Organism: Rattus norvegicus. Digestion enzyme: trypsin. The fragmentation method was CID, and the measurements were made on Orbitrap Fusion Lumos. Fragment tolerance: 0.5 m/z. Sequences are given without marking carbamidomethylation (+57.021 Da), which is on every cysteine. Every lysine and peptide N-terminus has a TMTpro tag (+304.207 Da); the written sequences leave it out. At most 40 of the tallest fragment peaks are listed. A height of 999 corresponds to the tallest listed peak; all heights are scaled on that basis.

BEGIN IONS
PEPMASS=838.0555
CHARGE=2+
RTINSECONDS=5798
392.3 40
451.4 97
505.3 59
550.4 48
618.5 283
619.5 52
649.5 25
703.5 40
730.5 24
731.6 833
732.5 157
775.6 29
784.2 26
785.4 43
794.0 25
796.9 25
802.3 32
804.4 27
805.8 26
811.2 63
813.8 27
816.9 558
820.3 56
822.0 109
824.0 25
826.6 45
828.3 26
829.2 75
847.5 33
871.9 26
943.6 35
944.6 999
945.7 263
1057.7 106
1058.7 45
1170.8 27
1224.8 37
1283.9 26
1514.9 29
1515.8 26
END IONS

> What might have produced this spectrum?
SLLLPPTVVK (confidence 99%)

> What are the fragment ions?
392.3 → b1
451.4 → y1
505.3 → b2
550.4 → y2
618.5 → b3
619.5 → b3+i
649.5 → y3
703.5 → a4
731.6 → b4
829.2 → precursor-H2O(2+)
847.5 → y5
944.6 → y6
945.7 → y6+i
1057.7 → y7
1058.7 → y7+i
1170.8 → y8
1224.8 → b9
1283.9 → y9

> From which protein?
Alpha-1-inhibitor 3 (A1i3, P14046), residues 935 to 944; it is shared, with other genes numbering 3.

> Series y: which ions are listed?
y1, y2, y3, y5, y6, y7, y8 and y9.

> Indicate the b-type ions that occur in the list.
b1, b2, b3, b4 and b9.

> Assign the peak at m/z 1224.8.
You are looking at b9 at m/z 1224.8, which corresponds to the first 9 residues (SLLLPPTVV), charge 1+.